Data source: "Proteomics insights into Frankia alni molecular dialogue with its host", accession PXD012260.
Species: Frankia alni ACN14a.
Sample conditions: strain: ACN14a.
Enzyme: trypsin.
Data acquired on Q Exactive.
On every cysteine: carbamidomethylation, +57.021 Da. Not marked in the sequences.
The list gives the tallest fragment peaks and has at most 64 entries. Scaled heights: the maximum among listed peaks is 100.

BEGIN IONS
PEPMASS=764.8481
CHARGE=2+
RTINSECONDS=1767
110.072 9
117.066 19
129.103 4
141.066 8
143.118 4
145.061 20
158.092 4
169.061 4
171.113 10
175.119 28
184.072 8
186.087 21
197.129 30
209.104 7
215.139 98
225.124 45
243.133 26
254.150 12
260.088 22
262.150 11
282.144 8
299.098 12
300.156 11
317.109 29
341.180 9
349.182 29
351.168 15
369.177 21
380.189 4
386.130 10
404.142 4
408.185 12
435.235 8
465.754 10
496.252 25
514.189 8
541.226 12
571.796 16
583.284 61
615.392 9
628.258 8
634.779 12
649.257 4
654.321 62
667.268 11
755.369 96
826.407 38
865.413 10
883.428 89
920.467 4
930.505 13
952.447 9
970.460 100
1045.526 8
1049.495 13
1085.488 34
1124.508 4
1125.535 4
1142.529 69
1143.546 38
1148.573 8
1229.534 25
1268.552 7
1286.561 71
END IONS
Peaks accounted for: 117.066 is int. GS-CO, 143.118 is int. LG-CO, 145.061 is int. GS, 158.092 is y1-NH3, 171.113 is int. LG, 175.119 is y1, 215.139 is a2, 225.124 is b2-H2O, 243.133 is b2, 260.088 is int. SGD, 262.150 is y2, 282.144 is b3-H2O, 300.156 is b3, 317.109 is int. GSGD, 349.182 is y3, 369.177 is b4-H2O, 496.252 is y4, 541.226 is b6-H2O, 583.284 is y5, 628.258 is b7-H2O, 634.779 is y14-H2O++, 654.321 is y6, 755.369 is y7, 826.407 is y8, 865.413 is y9-H2O, 883.428 is y9, 952.447 is y10-H2O, 970.460 is y10, 1085.488 is y11, 1124.508 is y12-H2O, 1229.534 is y13, 1268.552 is y14-H2O, 1286.561 is y14
Candidate: ELGSGDSGATASFSSR
Est. probability: 0.99
Chemical formula: C61H97N19O27; Precursor mass error: +1.0 ppm; Bond coverage: 13 of 15; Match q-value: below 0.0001; From protein: Permease component of branched-chain amino acid transport system (FRAAL1485, Q0RQN2); Position in protein: 295-310; Species: Frankia alni; Measured neutral mass: 1527.682 Da